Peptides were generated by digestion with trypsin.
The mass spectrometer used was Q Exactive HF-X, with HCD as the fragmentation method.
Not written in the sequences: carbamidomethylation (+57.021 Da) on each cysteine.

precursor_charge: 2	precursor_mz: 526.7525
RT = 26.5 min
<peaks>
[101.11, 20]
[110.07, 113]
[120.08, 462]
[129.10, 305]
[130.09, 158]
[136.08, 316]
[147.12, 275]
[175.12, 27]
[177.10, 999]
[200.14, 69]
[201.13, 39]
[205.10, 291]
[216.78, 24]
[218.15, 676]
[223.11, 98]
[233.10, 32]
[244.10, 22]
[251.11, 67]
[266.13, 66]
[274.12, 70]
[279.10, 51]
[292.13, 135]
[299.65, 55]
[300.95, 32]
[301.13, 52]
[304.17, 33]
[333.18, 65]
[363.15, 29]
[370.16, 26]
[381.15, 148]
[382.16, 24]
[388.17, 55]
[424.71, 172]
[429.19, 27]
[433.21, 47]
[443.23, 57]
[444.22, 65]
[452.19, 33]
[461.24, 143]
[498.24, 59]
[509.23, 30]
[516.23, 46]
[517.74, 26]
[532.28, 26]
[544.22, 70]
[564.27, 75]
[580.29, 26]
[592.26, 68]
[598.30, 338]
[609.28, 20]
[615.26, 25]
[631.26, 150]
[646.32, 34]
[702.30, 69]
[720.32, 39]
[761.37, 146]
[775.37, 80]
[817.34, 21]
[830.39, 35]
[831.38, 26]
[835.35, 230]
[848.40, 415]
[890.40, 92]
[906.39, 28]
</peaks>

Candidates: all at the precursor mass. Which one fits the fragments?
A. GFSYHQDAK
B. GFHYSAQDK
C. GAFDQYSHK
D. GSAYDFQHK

A (GFSYHQDAK).

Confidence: 0.99
Fragment assignments: 177.10: a2 | 218.15: y2 | 120.08: imm. F | 848.40: y7 | 598.30: y5 | 136.08: imm. Y | 129.10: y1-H2O | 205.10: b2 | 147.12: y1 | 835.35: b7 | 424.71: y7 2+ | 130.09: y1-NH3 | 761.37: y6 | 461.24: y4 | 292.13: b3 | 110.07: imm. H | 223.11: int(SY-CO) | 564.27: a5 | 274.12: b3-H2O | 544.22: int(YHQD) | 200.14: y2-H2O | 592.26: b5 | 251.11: int(SY) | 266.13: int(HQ) | 333.18: y3 | 444.22: y4-NH3 | 498.24: y8 2+ | 443.23: y4-H2O | 388.17: int(SYH) | 299.65: y5 2+ | 301.13: int(YH) | 516.23: int(SYHQ) | 201.13: y2-NH3 | 720.32: b6 | 830.39: y7-H2O | 452.19: int(HQDA) | 233.10: int(SY-H2O) | 906.39: b8 | 429.19: int(YHQ) | 370.16: int(SYH-H2O) | 517.74: parent-H2O 2+ | 831.38: y7-NH3 | 580.29: y5-H2O | 244.10: int(QD) | 817.34: b7-H2O | 101.11: imm. K